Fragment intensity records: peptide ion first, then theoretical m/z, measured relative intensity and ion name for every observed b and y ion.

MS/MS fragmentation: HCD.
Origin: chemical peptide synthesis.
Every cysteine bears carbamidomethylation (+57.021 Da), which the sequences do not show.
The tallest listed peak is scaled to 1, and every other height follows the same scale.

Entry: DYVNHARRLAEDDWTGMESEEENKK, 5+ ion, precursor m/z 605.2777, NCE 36
147.1128[0.640] (y1)
275.2078[0.104] (y2)
279.0975[0.128] (b2)
286.1402[0.044] (b7+++)
324.1716[0.026] (y5++)
378.1660[0.023] (b3)
389.2507[0.101] (y3)
432.2089[0.155] (y7++)
480.9041[0.040] (b12+++)
496.7302[0.097] (y8++)
506.7572[0.027] (b8++)
518.2933[0.143] (y4)
519.2465[0.097] (b13+++)
562.2504[0.106] (y9++)
581.2729[0.045] (b14+++)
590.7612[0.276] (y10++)
641.2850[0.104] (y11++)
647.3359[0.231] (y5)
663.3391[0.125] (b11++)
720.8525[0.330] (b12++)
776.3785[0.141] (y6)
778.3660[1.000] (b13++)
863.4105[0.394] (y7)
871.4057[0.112] (b14++)
950.4402[0.108] (b16++)
992.4531[0.164] (y8)

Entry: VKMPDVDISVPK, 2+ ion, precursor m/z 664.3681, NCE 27
147.1128[0.024] (y1)
228.1707[0.512] (b2)
244.1656[0.293] (y2)
343.2340[0.012] (y3)
359.2112[0.480] (b3)
430.2660[0.030] (y4)
485.2662[0.083] (y9++)
543.3501[0.047] (y5)
550.7864[0.243] (y10++)
571.2908[0.016] (b5)
614.8339[0.161] (y11++)
658.3770[0.031] (y6)
670.3593[0.011] (b6)
757.4454[0.040] (y7)
785.3862[0.030] (b7)
872.4724[0.034] (y8)
898.4703[0.012] (b8)
969.5251[1.000] (y9)
985.5023[0.026] (b9)
1084.5707[0.129] (b10)
1100.5657[0.524] (y10)

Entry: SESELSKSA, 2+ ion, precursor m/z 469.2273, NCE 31
177.0870[0.202] (y2)
217.0819[1.000] (b2)
304.1139[0.156] (b3)
305.1819[0.302] (y3)
392.2140[0.416] (y4)
505.2980[0.382] (y5)
634.3406[0.143] (y6)
721.3727[0.557] (y7)

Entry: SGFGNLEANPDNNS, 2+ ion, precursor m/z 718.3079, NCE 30
106.0499[0.046] (y1)
220.0928[0.207] (y2)
292.1292[0.142] (b3)
334.1357[0.116] (y3)
349.1506[0.098] (b4)
463.1936[0.187] (b5)
546.2155[1.000] (y5)
576.2776[0.263] (b6)
660.2584[0.164] (y6)
705.3203[0.114] (b7)
776.3574[0.116] (b8)
890.4003[0.244] (b9)

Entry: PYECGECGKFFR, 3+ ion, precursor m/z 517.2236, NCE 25
175.1190[0.030] (y1)
261.1234[0.194] (b2)
299.1790[0.008] (y4++)
322.1874[0.025] (y2)
327.6897[0.015] (y5++)
390.1660[0.072] (b3)
407.7051[0.126] (y6++)
469.2558[0.121] (y3)
472.2263[0.005] (y7++)
500.7371[0.097] (y8++)
550.1966[0.020] (b4)
580.7524[0.425] (y9++)
597.3508[0.025] (y4)
607.2181[0.017] (b5)
614.7417[0.006] (b10++)
645.2737[0.951] (y10++)
654.3722[0.076] (y5)
726.8054[1.000] (y11++)
736.2607[0.044] (b6)
814.4028[0.058] (y6)
896.2913[0.008] (b7)
943.4454[0.007] (y7)
953.3128[0.005] (b8)
1000.4669[0.054] (y8)
1160.4976[0.025] (y9)

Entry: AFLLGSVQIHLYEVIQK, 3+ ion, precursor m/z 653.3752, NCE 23
147.1128[0.006] (y1)
219.1128[0.196] (b2)
275.1714[0.004] (y2)
332.1969[0.230] (b3)
445.2809[0.071] (b4)
487.3239[0.005] (y4)
502.3024[0.014] (b5)
571.8320[0.004] (y9++)
635.8613[0.022] (y10++)
685.3956[0.033] (y11++)
728.9116[0.106] (y12++)
757.4223[1.000] (y13++)
779.4298[0.004] (y6)
813.9643[0.654] (y14++)
870.5063[0.489] (y15++)
1029.5728[0.013] (y8)

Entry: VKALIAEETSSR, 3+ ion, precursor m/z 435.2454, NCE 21
175.0951[0.012] (y3++)
175.1190[0.046] (y1)
225.6190[0.145] (y4++)
228.1707[0.100] (b2)
262.1510[0.155] (y2)
263.1916[0.014] (b5++)
290.1403[0.048] (y5++)
298.7101[0.048] (b6++)
299.2078[0.043] (b3)
349.1830[0.560] (y3)
354.6616[0.056] (y6++)
363.2314[0.109] (b7++)
390.1801[0.085] (y7++)
412.2918[0.100] (b4)
427.7527[0.083] (b8++)
446.7222[0.046] (y8++)
450.2307[1.000] (y4)
478.2766[0.043] (b9++)
503.2642[0.005] (y9++)
525.3759[0.292] (b5)
538.7828[0.012] (y10++)
579.2733[0.804] (y5)
596.4130[0.313] (b6)
602.8303[0.081] (y11++)
708.3159[0.281] (y6)
725.4556[0.253] (b7)
779.3530[0.115] (y7)
854.4982[0.095] (b8)
892.4371[0.012] (y8)
955.5459[0.003] (b9)

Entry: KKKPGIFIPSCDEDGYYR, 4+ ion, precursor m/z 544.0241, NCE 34
129.1022[0.977] (b2++)
175.1190[0.443] (y1)
257.1972[0.049] (b2)
338.1823[0.359] (y2)
400.2631[0.084] (b7++)
456.8051[1.000] (b8++)
501.2456[0.138] (y3)
505.3315[0.127] (b9++)
548.8475[0.229] (b10++)
558.2671[0.876] (y4)
628.8629[0.119] (b11++)
673.2940[0.703] (y5)
686.3763[0.219] (b12++)
750.8976[0.094] (b13++)
802.3366[0.226] (y6)
912.6029[0.229] (b8)
917.3635[0.190] (y7)

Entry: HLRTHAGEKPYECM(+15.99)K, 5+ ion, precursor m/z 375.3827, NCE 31
147.1128[0.148] (y1)
215.7908[0.226] (b5+++)
239.4699[0.068] (b6+++)
251.1503[0.158] (b2)
254.6532[0.039] (b4++)
294.1482[0.082] (y2)
301.4912[0.050] (b8+++)
323.1826[1.000] (b5++)
358.7012[0.140] (b6++)
376.5405[0.140] (b10+++)
387.2119[0.307] (b7++)
422.1724[0.045] (y6++)
430.8949[0.112] (b11+++)
451.7332[0.510] (b8++)
454.1789[0.129] (y3)
473.9091[0.131] (b12+++)
486.2199[0.051] (y7++)
508.2990[0.132] (b4)
515.7807[0.211] (b9++)
579.2519[0.042] (y9++)
583.2214[0.076] (y4)
645.3580[0.090] (b5)
746.2848[0.051] (y5)
843.3375[0.186] (y6)
902.4591[0.072] (b8)

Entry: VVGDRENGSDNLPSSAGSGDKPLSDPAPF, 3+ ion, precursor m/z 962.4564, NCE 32
166.0863[0.005] (y1)
199.1441[0.019] (b2)
256.1656[0.002] (b3)
263.1390[1.000] (y2)
334.1761[0.018] (y3)
414.2039[0.005] (b8++)
431.2289[0.052] (y4)
515.2334[0.005] (b10++)
527.2936[0.015] (b5)
546.2559[0.010] (y5)
572.2549[0.029] (b11++)
628.7969[0.057] (b12++)
656.3362[0.015] (b6)
770.3792[0.019] (b7)
799.8739[0.003] (b16++)
815.3914[0.019] (y17++)
827.4006[0.011] (b8)
828.3846[0.004] (b17++)
843.4247[0.025] (y8)
914.4326[0.017] (b9)
971.5197[0.015] (y9)
1029.4596[0.085] (b10)
1070.4987[0.004] (b22++)
1086.5466[0.009] (y10)
1115.5166[0.003] (y23++)
1127.0408[0.011] (b23++)
1143.5026[0.108] (b11)
1170.5568[0.004] (b24++)
1228.0702[0.094] (b25++)
1230.6001[0.023] (y12)
1256.5865[0.246] (b12)
1276.5966[0.004] (b26++)
1287.6216[0.034] (y13)
1312.1151[0.091] (b27++)
1344.1127[0.004] (y27++)
1358.6587[0.004] (y14)
1440.6714[0.013] (b14)
1445.6907[0.009] (y15)
1527.7034[0.011] (b15)
1598.7405[0.017] (b16)
1629.7755[0.021] (y17)
1655.7620[0.004] (b17)
1742.7939[0.004] (b18)

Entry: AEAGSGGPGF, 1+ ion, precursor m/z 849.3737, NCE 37
166.0863[0.031] (y1)
201.0870[0.150] (b2)
223.1077[0.089] (y2)
272.1241[0.037] (b3)
320.1605[1.000] (y3)
329.1456[0.024] (b4)
377.1819[0.183] (y4)
434.2034[0.031] (y5)
473.1991[0.007] (b6)
521.2354[0.012] (y6)
530.2205[0.012] (b7)
578.2569[0.010] (y7)
649.2940[0.008] (y8)
684.2947[0.004] (b9)

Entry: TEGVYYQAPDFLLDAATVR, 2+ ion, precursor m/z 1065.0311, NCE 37
175.1190[0.273] (y1)
231.0975[0.505] (b2)
274.1874[0.052] (y2)
288.1190[0.775] (b3)
375.2350[0.086] (y3)
387.1874[0.169] (b4)
446.2722[0.076] (y4)
517.3093[1.000] (y5)
550.2507[0.045] (b5)
632.3362[0.145] (y6)
713.3141[0.029] (b6)
745.4203[0.127] (y7)
858.5043[0.080] (y8)
1005.5728[0.432] (y9)
1120.5997[0.057] (y10)
1217.6525[0.820] (y11)
1288.6896[0.386] (y12)
1416.7482[0.175] (y13)
1579.8115[0.176] (y14)
1742.8748[0.071] (y15)

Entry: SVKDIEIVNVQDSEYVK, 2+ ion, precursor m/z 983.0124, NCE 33
147.1128[0.302] (y1)
246.1812[0.186] (y2)
315.2027[0.144] (b3)
430.2296[1.000] (b4)
543.3137[0.206] (b5)
625.3192[0.276] (y5)
672.3563[0.292] (b6)
868.4047[0.585] (y7)
889.9622[0.226] (y15++)
1081.5160[0.826] (y9)
1180.5845[0.918] (y10)
1293.6685[0.276] (y11)
1422.7111[0.590] (y12)
1535.7952[0.228] (y13)